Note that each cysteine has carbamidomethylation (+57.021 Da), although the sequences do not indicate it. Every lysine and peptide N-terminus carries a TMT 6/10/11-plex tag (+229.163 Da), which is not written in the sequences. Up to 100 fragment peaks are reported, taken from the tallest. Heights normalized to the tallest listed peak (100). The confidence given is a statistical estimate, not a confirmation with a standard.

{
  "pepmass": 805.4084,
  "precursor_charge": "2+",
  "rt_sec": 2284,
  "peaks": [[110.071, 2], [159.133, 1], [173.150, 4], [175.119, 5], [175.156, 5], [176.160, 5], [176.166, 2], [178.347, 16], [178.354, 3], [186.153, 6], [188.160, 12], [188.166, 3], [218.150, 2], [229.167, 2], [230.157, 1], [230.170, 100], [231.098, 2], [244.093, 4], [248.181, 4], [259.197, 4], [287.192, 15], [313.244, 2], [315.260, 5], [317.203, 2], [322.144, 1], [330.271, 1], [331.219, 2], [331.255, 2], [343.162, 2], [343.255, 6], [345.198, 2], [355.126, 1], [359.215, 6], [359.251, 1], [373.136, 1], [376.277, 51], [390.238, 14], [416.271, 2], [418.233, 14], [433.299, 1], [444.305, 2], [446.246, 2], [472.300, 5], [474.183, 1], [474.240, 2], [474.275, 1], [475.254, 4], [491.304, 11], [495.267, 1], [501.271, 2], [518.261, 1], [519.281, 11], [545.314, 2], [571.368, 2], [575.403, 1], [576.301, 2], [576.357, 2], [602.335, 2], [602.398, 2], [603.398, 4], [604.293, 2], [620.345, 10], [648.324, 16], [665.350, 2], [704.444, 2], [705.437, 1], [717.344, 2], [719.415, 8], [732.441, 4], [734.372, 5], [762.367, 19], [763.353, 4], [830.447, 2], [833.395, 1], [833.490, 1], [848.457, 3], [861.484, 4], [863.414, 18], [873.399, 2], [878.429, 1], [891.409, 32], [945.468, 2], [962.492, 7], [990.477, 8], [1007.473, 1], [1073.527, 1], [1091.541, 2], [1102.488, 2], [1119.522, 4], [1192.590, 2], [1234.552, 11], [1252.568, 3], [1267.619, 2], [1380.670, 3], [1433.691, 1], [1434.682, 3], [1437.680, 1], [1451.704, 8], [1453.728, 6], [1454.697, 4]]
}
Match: GMTENEVEDK
Match confidence: 99%
Other possibilities: n/a
Modifications: only the fixed ones | Theoretical neutral mass: 1608.8071 Da | Bonds covered: 9 of 9 | From protein: Cullin-2 (Cul2, Q9D4H8) | Location: 405-414 | Precursor neutral mass: 1608.802 Da
Fragment assignments: 376.277 [y1], 491.304 [y2], 620.345 [y3], 719.415 [y4], 848.457 [y5], 962.492 [y6], 1091.541 [y7], 1192.590 [y8], 287.192 [b1], 418.233 [b2], 519.281 [b3], 648.324 [b4], 762.367 [b5], 891.409 [b6], 990.477 [b7], 1119.522 [b8], 1234.552 [b9], 359.251 [y1-NH3], 474.275 [y2-NH3], 602.335 [y3-H2O], 830.447 [y5-H2O], 945.468 [y6-NH3], 1073.527 [y7-H2O], 501.271 [b3-H2O], 873.399 [b6-H2O], 1102.488 [b8-NH3], 259.197 [a1], 390.238 [a2], 734.372 [a5], 863.414 [a6], 231.098 [internal TE], 244.093 [internal EN], 343.162 [internal NEV], 355.126 [internal ENE-H2O], 373.136 [internal ENE], 474.183 [internal TENE], 230.170 [whole tag]

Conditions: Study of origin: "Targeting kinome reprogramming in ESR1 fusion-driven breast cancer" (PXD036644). The study covers Homo sapiens and Mus musculus. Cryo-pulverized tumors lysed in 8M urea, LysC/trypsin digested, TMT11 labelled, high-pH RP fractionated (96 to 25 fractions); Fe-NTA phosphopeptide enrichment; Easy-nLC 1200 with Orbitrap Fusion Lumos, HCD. Sample conditions: material: patient-derived xenograft tumor; clinical group: ER-positive breast cancer; fraction: 05. The digesting enzyme was trypsin. Dissociation method: HCD.